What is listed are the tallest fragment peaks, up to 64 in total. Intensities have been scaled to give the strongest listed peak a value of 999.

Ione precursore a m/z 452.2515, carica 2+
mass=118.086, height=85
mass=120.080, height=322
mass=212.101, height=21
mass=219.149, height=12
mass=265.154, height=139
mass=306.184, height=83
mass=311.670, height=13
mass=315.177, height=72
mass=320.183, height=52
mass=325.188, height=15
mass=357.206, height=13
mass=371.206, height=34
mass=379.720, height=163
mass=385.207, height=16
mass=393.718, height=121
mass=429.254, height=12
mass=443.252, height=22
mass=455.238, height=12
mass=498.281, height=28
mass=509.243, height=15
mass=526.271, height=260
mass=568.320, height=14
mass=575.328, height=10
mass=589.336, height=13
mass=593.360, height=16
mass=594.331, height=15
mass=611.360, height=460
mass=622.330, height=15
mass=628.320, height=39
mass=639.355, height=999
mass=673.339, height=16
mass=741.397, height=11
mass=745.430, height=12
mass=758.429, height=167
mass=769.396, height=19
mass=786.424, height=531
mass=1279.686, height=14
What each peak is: 118.086 y1 +V; 265.154 y2 +F; 589.336 y5 +PNL; 745.430 y6 +R; 315.177 b3 +ASR; 526.271 b5 +PN; 639.355 b6 +L; 320.183 b6^2+; 786.424 b7 +F; 393.718 b7^2+; 509.243 b5-NH3; 622.330 b6-NH3; 311.670 b6-NH3^2+; 769.396 b7-NH3; 385.207 b7-NH3^2+; 498.281 a5; 611.360 a6; 758.429 a7; 443.252 prec-H2O^2+; 212.101 PN internal; 325.188 PNL internal; 455.238 SRPN internal; 120.080 immonium F
Rank 1: ASRPNLFV [98%]
Modified residues: none
Molecular formula: C41H66N12O11
Theoretical neutral mass: 902.4974 Da
Neutral mass: 902.488 Da

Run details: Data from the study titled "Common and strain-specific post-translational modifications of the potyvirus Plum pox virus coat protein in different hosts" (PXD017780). Virions precipitated with methanol-chloroform, reduced, alkylated, digested with Lys-C/trypsin, phosphopeptides enriched by IMAC and Oligo R3, analyzed by nano LC-MS/MS on TripleTOF 5600 in data-dependent mode. The sample: material: purified virions; extract: phosphopeptide enrichment (IMAC). The digest was prepared with trypsin. The peptides were measured on TripleTOF 5600.